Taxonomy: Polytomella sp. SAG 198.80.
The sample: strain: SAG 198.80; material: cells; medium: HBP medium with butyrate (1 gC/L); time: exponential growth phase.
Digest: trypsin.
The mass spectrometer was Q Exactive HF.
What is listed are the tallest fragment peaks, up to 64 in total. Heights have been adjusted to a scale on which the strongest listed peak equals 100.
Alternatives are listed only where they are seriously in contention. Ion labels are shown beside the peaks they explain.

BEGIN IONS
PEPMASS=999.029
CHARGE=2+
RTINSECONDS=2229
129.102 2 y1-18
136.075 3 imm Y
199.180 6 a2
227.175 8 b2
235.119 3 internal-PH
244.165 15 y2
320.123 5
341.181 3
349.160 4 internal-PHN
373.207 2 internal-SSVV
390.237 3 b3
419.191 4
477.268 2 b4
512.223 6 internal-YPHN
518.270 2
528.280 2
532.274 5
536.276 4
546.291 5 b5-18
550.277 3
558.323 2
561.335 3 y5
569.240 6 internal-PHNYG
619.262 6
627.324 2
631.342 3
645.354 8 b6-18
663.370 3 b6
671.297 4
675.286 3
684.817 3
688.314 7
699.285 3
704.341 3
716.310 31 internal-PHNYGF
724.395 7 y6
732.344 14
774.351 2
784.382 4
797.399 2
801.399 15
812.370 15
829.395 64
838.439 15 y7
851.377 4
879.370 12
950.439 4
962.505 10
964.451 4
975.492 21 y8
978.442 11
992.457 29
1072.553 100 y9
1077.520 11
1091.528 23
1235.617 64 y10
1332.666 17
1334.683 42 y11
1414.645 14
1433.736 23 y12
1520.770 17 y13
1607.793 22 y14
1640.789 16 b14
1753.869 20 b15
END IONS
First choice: ILYSSVVYPHNYGFIPK
Certainty: 0.99
Formula: C98H141N21O24; Calculated mass: 1996.0458 Da; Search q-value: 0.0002; From protein: inorganic diphosphatase (PPAR00522_LOCUS17144, A0A7S0YRN4); Position in protein: 52-68; Stretches of unproven order: G13-F14, P16-K17